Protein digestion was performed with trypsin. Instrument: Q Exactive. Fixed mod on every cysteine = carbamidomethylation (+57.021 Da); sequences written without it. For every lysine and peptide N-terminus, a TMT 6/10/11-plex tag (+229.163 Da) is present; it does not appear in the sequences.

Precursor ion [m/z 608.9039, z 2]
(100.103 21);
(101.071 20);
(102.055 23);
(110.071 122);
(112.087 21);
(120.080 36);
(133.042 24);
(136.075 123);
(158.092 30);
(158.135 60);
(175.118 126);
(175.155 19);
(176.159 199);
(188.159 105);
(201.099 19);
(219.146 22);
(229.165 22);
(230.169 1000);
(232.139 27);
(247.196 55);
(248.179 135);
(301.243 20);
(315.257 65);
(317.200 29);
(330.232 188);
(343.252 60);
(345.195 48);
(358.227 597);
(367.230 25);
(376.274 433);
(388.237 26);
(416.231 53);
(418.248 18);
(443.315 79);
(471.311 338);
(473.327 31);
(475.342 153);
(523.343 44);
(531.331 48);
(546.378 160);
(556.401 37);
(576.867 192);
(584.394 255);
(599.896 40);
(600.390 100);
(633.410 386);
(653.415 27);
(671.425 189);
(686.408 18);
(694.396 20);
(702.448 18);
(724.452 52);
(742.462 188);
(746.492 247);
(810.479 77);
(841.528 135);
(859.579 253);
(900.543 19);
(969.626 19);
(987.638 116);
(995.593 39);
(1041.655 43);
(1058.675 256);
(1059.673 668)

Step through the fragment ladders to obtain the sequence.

The precursor sits at m/z 608.9039 with charge 2+, so the neutral mass is 1215.793 Da.

The y series goes from the C-terminus, and its starting value is water plus a proton (19.018):
y1 376.274: +357.256 = K(+229.16)
y2 475.342: +99.068 = V
y3 546.378: +71.036 = A
y4 633.410: +87.032 = S
y5 746.492: +113.082 = L/I
y6 859.579: +113.087 = L/I
Going from the last y ion to the whole peptide (MH+): 357.22 = Q with the terminal +229.16

b series, read from the N-terminus, starting from a proton (1.007):
b1 358.227: +357.220 = Q with the terminal +229.16
b2 471.311: +113.084 = L/I
b3 584.394: +113.083 = L/I
b4 671.425: +87.031 = S
b5 742.462: +71.037 = A
b6 841.528: +99.066 = V
Interval from the last b ion to the full peptide (MH+ less H2O): 357.26 = K(+229.16)

This spectrum was matched to QLLSAVK, which has a computed mass of 1215.796 Da. The steps do not tell L from I, so the letters chosen there are not shown by the ladders.

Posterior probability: 99%
Annotated peaks:
- 376.274: y1 +K
- 475.342: y2 +V
- 546.378: y3 +A
- 633.410: y4 +S
- 746.492: y5 +L
- 859.579: y6 +L
- 358.227: b1 +Q
- 471.311: b2 +L
- 584.394: b3 +L
- 671.425: b4 +S
- 742.462: b5 +A
- 841.528: b6 +V
- 653.415: b4-H2O
- 724.452: b5-H2O
- 330.232: a1
- 443.315: a2
- 556.401: a3
- 599.896: parent-H2O++
- 600.390: parent-NH3++
- 101.071: imm(Q)
- 230.169: tag ion